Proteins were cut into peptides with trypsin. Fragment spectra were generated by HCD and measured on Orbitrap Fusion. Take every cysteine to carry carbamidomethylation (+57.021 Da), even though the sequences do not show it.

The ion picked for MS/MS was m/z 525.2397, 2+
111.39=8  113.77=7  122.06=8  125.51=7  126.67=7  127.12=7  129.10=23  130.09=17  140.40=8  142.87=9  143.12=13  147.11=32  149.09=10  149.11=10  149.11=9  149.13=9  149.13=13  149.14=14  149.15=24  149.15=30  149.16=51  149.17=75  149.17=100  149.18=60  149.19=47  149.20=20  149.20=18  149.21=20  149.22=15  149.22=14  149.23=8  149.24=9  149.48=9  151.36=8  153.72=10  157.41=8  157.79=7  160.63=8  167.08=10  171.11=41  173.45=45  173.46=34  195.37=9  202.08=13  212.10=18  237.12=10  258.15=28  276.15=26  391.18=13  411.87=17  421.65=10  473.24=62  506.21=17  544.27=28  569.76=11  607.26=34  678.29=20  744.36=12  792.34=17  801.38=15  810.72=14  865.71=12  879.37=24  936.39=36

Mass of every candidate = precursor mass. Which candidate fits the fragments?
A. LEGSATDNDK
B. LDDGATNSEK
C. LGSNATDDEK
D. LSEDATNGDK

C = LGSNATDDEK. Count the b and y ions that match: 2 for A, 3 for B, 12 for C and 2 for D.

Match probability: 99%
Fragment ions:
* 129.10 = y(1)-H2O
* 130.09 = y(1)-NH3
* 143.12 = a(2)
* 147.11 = y(1)
* 171.11 = b(2)
* 258.15 = b(3)
* 276.15 = y(2)
* 391.18 = y(3)
* 506.21 = y(4)
* 544.27 = b(6)
* 607.26 = y(5)
* 678.29 = y(6)
* 792.34 = y(7)
* 879.37 = y(8)
* 936.39 = y(9)